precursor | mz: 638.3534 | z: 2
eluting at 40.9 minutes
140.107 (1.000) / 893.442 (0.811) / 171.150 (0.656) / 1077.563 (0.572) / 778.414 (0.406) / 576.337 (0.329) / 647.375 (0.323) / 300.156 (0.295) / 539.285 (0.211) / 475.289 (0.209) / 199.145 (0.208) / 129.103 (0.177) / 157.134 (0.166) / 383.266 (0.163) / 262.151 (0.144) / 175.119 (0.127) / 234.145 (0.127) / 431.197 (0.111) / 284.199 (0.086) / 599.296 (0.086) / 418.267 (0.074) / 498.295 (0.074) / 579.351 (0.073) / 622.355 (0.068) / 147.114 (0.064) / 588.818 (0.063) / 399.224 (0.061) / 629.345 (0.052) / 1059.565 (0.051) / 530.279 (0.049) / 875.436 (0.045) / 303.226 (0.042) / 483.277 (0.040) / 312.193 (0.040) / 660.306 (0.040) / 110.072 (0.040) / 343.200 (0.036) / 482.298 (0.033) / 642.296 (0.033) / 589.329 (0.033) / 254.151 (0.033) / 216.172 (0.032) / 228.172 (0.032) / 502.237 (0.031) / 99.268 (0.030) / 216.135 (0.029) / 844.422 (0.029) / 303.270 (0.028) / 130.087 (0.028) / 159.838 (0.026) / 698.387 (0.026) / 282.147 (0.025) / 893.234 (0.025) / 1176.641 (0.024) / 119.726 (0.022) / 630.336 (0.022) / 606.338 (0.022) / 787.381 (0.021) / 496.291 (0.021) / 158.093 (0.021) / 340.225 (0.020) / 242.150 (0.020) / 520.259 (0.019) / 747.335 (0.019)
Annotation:
147.11  y(1)
234.15  y(2)
418.27  y(3)
475.29  y(4)
576.34  y(5)
647.38  y(6)
778.41  y(7)
893.44  y(8)
1077.56  y(9)
539.29  y(9)^2
1176.64  y(10)
588.82  y(10)^2
199.15  b(2)
383.27  b(3)
498.30  b(4)
129.10  y(1)-H2O
130.09  y(1)-NH3
216.14  y(2)-H2O
875.44  y(8)-H2O
530.28  y(9)-H2O^2
171.15  a(2)
242.15  int GK[Propionyl]
284.20  int VK[Propionyl]
300.16  int K[Propionyl]D
343.20  int TGK[Propionyl]
399.22  int VK[Propionyl]D
431.20  int K[Propionyl]DM
502.24  int K[Propionyl]DMA
Interpretation: VVK[Propionyl]DMATGK[Propionyl]SK
Conf.: high, 90%
Mods: propionylation on K3 and propionylation on K9
Chemical formula: C55H98N14O18S
Calculated monoisotopic mass: 1274.6904 Da
Precursor mass error: +1.4 ppm
Backbone bonds with an ion: 10 of 10
Neutral mass: 1274.692 Da

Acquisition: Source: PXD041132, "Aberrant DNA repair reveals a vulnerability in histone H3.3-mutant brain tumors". Source species: Homo sapiens. Recorded for this sample: strain: U2OS; material: cells (histone gel bands from total extract). For digestion, trypsin was used. Instrument and fragmentation method: Q Exactive HF, HCD.